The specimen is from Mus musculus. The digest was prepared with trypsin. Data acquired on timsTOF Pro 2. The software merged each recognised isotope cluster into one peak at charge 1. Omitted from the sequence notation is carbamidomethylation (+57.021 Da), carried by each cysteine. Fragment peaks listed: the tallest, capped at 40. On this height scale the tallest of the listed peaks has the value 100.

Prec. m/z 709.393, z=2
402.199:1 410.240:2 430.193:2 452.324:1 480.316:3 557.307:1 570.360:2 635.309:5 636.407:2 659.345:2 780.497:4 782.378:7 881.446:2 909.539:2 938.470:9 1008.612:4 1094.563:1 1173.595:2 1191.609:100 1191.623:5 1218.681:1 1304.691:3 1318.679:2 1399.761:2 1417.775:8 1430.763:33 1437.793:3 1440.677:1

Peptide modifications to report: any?
Modifications to report: none.

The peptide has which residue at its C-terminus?
R = arginine.

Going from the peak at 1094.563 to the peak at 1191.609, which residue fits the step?
Spacing 97.046 -> proline (P), residue mass 97.053.

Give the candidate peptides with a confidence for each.
  LLPGVGVFGTGSSAR 99%

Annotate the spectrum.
{"635.309": "y7", "782.378": "y8 +F", "881.446": "y9 +V", "938.470": "y10 +G", "1094.563": "y12 +GV", "1191.609": "y13 +P", "1304.691": "y14 +L", "480.316": "b5", "636.407": "b7 +GV", "1173.595": "y13-H2O", "452.324": "a5", "1417.775": "parent", "410.240": "int. PGVGV", "557.307": "int. PGVGVF"}

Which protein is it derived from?
Glucose-fructose oxidoreductase domain-containing protein 2 (Gfod2, Q9CYH5), residues 3 to 17.